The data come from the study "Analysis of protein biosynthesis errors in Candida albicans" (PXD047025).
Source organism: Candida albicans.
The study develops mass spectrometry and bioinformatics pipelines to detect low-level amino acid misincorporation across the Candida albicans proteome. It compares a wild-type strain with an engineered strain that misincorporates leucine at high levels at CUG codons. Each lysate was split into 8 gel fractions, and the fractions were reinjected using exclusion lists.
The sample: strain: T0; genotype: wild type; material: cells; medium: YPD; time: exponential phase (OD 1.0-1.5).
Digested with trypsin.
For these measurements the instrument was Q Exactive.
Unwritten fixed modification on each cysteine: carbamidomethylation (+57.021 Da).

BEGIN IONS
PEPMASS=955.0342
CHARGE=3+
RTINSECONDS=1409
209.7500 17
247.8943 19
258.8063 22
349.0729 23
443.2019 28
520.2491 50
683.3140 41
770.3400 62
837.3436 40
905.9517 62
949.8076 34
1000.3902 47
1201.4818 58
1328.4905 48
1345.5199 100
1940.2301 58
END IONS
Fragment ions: 520.25 y5; 683.31 y6; 770.34 y7; 1000.39 y9; 1201.48 y11; 1345.52 y13; 443.20 b4; 837.34 b8; 1328.49 y13-NH3
What it could be:
  RGNDSYGSSNDDSYGSSNDDSYGSSNR (confidence 0.90)
Molecular formula: C110H159N37O54; Monoisotopic mass: 2862.0833 Da; Precursor mass error: -0.9 ppm; Intensity explained: 67%; Bonds covered: 8 of 26; Taxon: Candida albicans; Precursor neutral mass: 2862.081 Da; Order not fixed by the main ion series: R1-D4, S5-S8, S9-Y14, G15-S16, S17-N18, G23-R27